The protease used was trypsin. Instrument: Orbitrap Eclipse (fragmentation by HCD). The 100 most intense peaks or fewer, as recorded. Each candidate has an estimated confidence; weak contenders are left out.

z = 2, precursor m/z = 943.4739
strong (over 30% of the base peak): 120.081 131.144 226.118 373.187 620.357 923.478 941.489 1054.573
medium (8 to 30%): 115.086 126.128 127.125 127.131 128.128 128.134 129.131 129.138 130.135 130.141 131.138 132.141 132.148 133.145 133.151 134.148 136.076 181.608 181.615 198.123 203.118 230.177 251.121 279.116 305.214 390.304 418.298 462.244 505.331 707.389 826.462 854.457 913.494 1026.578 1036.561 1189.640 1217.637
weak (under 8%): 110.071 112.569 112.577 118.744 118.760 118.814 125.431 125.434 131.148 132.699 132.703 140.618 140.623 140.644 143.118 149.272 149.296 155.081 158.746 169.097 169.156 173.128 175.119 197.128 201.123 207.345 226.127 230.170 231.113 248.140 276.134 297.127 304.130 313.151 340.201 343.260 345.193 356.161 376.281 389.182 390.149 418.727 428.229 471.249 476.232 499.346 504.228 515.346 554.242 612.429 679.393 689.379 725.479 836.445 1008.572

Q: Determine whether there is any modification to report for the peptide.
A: Yes. Modification list: a TMTpro tag on the N-terminus.

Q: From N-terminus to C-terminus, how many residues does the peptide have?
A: Residue count: 13.

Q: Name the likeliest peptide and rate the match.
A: [TMTpro]-LSDSFSLYPQFMF
Confidence: near certain, 99%

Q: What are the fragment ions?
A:
mz,ion
120.081,F immonium
126.128,tag reporter
127.125,tag reporter
127.131,tag reporter
128.128,tag reporter
128.134,tag reporter
129.131,tag reporter
129.138,tag reporter
130.135,tag reporter
130.141,tag reporter
131.138,tag reporter
131.144,tag reporter
131.148,tag reporter
132.141,tag reporter
132.148,tag reporter
133.145,tag reporter
133.151,tag reporter
134.148,tag reporter
136.076,Y immonium
173.128,int(SL-CO)
198.123,int(PQ-CO)
201.123,int(SL)
226.118,int(PQ)
248.140,int(QF-CO)
276.134,int(QF)
279.116,y2-H2O
297.127,y2
305.214,cleaved tag
373.187,int(PQF)
389.182,int(YPQ)
390.304,a1
418.298,b1
504.228,int(PQFM)
505.331,b2
554.242,y4-H2O
620.357,b3
679.393,a4
689.379,b4-H2O
707.389,b4
826.462,a5
836.445,b5-H2O
854.457,b5
913.494,a6
923.478,b6-H2O
941.489,b6
1026.578,a7
1036.561,b7-H2O
1054.573,b7
1189.640,a8
1217.637,b8

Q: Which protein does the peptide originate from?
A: Protein transport protein Sec23B (SEC23B, Q15437), residues 572 to 584.

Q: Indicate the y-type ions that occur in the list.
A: y2.

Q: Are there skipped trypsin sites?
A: None present.